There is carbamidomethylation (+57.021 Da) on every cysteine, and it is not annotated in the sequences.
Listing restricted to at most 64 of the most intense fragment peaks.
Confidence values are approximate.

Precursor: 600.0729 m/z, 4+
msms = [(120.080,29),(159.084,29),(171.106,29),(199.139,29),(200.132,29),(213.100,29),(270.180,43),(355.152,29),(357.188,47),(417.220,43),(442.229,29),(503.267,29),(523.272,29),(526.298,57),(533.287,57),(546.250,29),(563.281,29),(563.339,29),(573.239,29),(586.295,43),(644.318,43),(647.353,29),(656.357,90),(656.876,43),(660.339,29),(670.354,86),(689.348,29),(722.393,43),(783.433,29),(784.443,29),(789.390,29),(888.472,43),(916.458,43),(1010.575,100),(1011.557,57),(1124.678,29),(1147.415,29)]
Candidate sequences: {"VVAFGQWAGVAGMINILHGMGLR": 0.90}
PTMs: none
Monoisotopic mass: 2396.2609 Da
Precursor error: +0.6 ppm
Share of listed intensity explained: 37%
Species: Homo sapiens
Order not shown by the fragments: V1-A3, F4-G9, V10-A11, G12-I14, N15-I16, G19-R23
Ions assigned: 1010.575 [y9]; 656.357 [y12++]; 670.354 [y6]; 533.287 [y5]; 270.180 [b3]; 888.472 [a9]; 916.458 [b9]; 120.080 [imm(F)]; 783.433 [y7]; 784.443 [y7 M+1]

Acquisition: Sample: Homo sapiens. Recorded for this sample: material: induced pluripotent stem cells; strain: 32R1-P32. Digestion of the proteins employed trypsin. Instrument = TripleTOF 5600.